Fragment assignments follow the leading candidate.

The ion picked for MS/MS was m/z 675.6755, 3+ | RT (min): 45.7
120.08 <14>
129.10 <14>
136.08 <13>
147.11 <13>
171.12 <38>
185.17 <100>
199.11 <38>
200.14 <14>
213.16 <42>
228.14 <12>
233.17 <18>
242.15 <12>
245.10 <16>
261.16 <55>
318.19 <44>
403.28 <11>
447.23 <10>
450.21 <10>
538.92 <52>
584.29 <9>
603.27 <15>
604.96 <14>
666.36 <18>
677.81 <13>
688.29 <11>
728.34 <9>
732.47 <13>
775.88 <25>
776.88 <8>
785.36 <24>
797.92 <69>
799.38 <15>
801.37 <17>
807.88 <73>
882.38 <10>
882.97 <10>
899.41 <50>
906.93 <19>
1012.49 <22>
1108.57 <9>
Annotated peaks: 147.11 y1, 261.16 y2, 447.23 y4, 728.34 y7, 785.36 y8, 899.41 y9, 450.21 y9++, 1012.49 y10, 807.88 y15++, 906.93 y17++, 604.96 y17+++, 213.16 b2, 129.10 y1-H2O, 882.38 y9-NH3, 775.88 y15-CH4SO++, 799.38 y15-NH3++, 185.17 a2, 171.12 int. PT-CO, 199.11 int. PT, 200.14 int. NI-CO, 228.14 int. NI, 603.27 int. PMM[Oxidation]NI, 688.29 int. PTPMM[Oxidation]N
Assignment: VLPTPMM[Oxidation]NIINGGSHADNK, probability 0.50; else VLPTPM[Oxidation]MNIINGGSHADNK, probability 0.50
The site of the modification is ambiguous.
Protein's organism: Carnobacterium divergens
Observed mass: 2024.005 Da

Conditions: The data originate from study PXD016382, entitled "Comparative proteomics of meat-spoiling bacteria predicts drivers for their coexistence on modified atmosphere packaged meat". The digesting enzyme was trypsin. Spectra were recorded on Q Exactive HF-X using HCD fragmentation.